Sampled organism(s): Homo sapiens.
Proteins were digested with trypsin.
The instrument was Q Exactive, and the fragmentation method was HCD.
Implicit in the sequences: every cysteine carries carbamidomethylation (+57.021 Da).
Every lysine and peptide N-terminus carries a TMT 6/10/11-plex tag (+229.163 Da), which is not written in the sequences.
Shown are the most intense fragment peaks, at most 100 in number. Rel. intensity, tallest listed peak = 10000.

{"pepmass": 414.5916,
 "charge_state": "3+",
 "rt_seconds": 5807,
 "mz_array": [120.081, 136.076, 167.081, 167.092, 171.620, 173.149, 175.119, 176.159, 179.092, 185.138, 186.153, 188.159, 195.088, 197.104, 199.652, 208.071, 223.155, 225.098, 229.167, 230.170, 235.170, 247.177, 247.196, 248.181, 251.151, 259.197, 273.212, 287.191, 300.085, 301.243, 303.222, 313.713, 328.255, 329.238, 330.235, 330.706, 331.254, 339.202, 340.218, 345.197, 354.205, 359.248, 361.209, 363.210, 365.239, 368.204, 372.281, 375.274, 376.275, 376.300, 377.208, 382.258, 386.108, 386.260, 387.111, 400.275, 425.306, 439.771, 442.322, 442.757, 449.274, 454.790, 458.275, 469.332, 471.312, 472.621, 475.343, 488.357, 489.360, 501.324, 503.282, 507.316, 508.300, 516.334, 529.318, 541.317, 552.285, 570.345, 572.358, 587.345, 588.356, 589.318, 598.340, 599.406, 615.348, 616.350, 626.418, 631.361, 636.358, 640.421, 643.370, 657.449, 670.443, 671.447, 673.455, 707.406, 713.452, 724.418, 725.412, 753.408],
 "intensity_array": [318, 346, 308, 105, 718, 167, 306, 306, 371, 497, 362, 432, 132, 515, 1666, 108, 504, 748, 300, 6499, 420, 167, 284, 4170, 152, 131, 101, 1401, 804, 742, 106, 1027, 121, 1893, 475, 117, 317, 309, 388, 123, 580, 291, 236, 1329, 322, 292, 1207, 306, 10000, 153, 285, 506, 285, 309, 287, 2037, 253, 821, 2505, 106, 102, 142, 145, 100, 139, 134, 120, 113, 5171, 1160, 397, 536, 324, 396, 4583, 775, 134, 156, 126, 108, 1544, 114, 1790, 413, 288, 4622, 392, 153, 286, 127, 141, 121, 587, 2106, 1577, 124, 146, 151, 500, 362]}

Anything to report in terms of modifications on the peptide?
No modification to report.

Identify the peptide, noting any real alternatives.
1. GLESHIK, probability 99%

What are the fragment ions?
376.28 y1; 230.17 whole tag; 489.36 y2; 616.35 b4; 529.32 b3; 400.28 b2; 598.34 b4-H2O; 588.36 a4; 287.19 b1; 372.28 a2; 501.32 a3; 313.71 y3(2+); 225.10 internal-SH; 197.10 internal-SH-CO; 223.16 internal-HI-CO; 725.41 a5; 626.42 y3; 753.41 b5; 368.20 b5-H2O(2+); 359.25 y1-NH3; 377.21 b5(2+); 251.15 internal-HI; 713.45 y4; 259.20 a1

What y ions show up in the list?
y1, y2, y3 and y4.

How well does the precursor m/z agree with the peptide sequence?
Theoretical m/z 414.5921; mass error -1.2 ppm.

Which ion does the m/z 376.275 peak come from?
The annotation at m/z 376.275 is y1, which stands for the last residue (K), charge 1+.

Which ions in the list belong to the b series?
b1, b2, b3, b4 and b5.